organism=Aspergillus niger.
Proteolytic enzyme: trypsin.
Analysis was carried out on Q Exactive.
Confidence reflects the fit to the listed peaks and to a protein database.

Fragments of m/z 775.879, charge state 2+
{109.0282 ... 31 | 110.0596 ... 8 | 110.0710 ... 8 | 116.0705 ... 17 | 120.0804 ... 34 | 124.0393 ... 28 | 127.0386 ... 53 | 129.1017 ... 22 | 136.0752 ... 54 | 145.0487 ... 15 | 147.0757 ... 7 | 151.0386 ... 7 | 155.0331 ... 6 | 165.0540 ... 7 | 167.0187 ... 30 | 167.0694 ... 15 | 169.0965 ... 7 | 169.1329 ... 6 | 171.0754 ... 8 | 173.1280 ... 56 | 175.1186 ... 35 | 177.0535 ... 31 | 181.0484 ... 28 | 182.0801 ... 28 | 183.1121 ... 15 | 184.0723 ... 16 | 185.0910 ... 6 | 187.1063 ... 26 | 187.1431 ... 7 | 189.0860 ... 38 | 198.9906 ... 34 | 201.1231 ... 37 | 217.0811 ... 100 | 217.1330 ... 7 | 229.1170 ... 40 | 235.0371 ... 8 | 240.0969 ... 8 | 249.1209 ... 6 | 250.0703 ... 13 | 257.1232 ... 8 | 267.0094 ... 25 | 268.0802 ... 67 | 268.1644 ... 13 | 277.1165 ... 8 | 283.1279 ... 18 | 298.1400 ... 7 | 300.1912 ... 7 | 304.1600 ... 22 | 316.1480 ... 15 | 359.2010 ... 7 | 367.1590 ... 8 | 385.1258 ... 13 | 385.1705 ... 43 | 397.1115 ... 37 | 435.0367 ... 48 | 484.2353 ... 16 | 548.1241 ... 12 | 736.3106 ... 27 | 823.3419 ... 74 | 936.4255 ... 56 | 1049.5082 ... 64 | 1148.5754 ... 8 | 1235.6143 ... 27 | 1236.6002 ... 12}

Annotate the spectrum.
- 175.1186: y1
- 304.1600: y2
- 736.3106: y6
- 823.3419: y7
- 936.4255: y8
- 1049.5082: y9
- 1148.5754: y10
- 1235.6143: y11
- 217.0811: b2
- 316.1480: b3
- 298.1400: b3-H2O
- 385.1705: b4-H2O
- 484.2353: b5-H2O
- 189.0860: a2
- 300.1912: int(SVL)

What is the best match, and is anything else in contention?
SEVSVLLSSSEEER - 99%

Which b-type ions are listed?
b2 and b3.

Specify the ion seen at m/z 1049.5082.
The peak at m/z 1049.5082 is assigned to y9, which represents the last 9 residues (LLSSSEEER), charge 1+.